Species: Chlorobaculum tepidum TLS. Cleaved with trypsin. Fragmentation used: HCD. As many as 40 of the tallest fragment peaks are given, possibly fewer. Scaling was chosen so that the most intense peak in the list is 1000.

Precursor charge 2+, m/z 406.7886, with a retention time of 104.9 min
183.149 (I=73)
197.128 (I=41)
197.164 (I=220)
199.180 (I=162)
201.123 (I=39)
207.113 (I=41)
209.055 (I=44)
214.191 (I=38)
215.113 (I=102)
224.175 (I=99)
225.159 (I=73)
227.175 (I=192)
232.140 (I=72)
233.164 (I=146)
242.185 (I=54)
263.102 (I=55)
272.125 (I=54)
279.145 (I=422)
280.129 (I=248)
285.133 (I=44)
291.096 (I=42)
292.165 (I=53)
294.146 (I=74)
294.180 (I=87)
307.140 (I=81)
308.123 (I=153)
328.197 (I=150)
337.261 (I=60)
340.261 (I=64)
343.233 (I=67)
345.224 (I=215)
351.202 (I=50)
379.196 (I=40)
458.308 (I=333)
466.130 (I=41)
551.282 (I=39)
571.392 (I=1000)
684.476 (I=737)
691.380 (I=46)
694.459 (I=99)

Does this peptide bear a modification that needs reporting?
No, none to report.

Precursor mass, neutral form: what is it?
811.563 Da, where the mass equals 2 times (m/z − 1.00728).

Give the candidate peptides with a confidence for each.
  KLLILGR, near certain, 99%

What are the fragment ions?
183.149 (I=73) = none
197.128 (I=41) = none
197.164 (I=220) = none
199.180 (I=162) = internal-LL-28
201.123 (I=39) = none
207.113 (I=41) = none
209.055 (I=44) = none
214.191 (I=38) = a2
215.113 (I=102) = y2-17
224.175 (I=99) = b2-18
225.159 (I=73) = b2-17
227.175 (I=192) = internal-LL
232.140 (I=72) = y2
233.164 (I=146) = none
242.185 (I=54) = b2
263.102 (I=55) = none
272.125 (I=54) = none
279.145 (I=422) = none
280.129 (I=248) = none
285.133 (I=44) = none
291.096 (I=42) = none
292.165 (I=53) = none
294.146 (I=74) = none
294.180 (I=87) = none
307.140 (I=81) = none
308.123 (I=153) = none
328.197 (I=150) = y3-17
337.261 (I=60) = b3-18
340.261 (I=64) = internal-LLI
343.233 (I=67) = none
345.224 (I=215) = y3
351.202 (I=50) = none
379.196 (I=40) = none
458.308 (I=333) = y4
466.130 (I=41) = none
551.282 (I=39) = none
571.392 (I=1000) = y5
684.476 (I=737) = y6
691.380 (I=46) = none
694.459 (I=99) = none